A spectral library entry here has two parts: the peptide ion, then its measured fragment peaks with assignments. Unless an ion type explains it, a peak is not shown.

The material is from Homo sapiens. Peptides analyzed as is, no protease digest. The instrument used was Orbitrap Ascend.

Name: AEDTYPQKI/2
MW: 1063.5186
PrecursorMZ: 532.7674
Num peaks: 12
136.076 46 imm(Y)
173.092 53 a2
201.087 21 b2
260.197 24 y2
316.115 17 b3
354.214 30 PQK internal
417.163 16 b4
485.309 76 y4
562.217 8 b5-H2O
648.372 24 y5
749.423 12 y6
864.448 100 y7
Confidence: 99%

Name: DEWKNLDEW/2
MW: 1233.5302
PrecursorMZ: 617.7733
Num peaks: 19
159.092 100 imm(W)
187.087 9 y1-H2O
205.097 69 y1
217.082 61 a2
245.077 43 b2
316.130 58 y2-H2O
358.161 9 LDE internal
431.157 9 b3
471.254 14 KNLD internal
472.205 15 NLDE internal
673.290 10 b5
769.352 19 b6-NH3
786.380 46 b6
804.394 37 y6
884.386 12 b7-NH3
901.406 33 b7
972.467 11 y7-H2O
1012.434 17 b8-H2O
1030.446 25 b8
Confidence: 99%

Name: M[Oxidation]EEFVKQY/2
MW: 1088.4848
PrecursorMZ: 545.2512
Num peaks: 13
120.081 38 imm(F)
136.076 100 imm(Y)
182.081 69 y1
249.091 40 a2
259.074 35 b2-H2O
277.086 50 b2
292.130 53 y2-H2O
293.114 57 y2-NH3
406.128 63 b3
438.233 91 y3
537.301 26 y4
553.199 45 b4
813.414 38 y6
Confidence: 99%

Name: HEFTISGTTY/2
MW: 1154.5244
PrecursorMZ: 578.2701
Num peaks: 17
110.072 12 imm(H)
120.081 100 imm(F)
136.076 42 imm(Y)
182.081 48 y1
265.118 16 y2-H2O
267.110 18 b2
283.129 38 y2
414.177 9 b3
428.202 10 b8-H2O²⁺
497.215 11 b4-H2O
515.225 11 b4
610.302 12 b5-H2O
628.308 15 b5
772.363 15 b7
855.405 31 b8-H2O
873.410 22 b8
956.451 48 b9-H2O
Confidence: 99%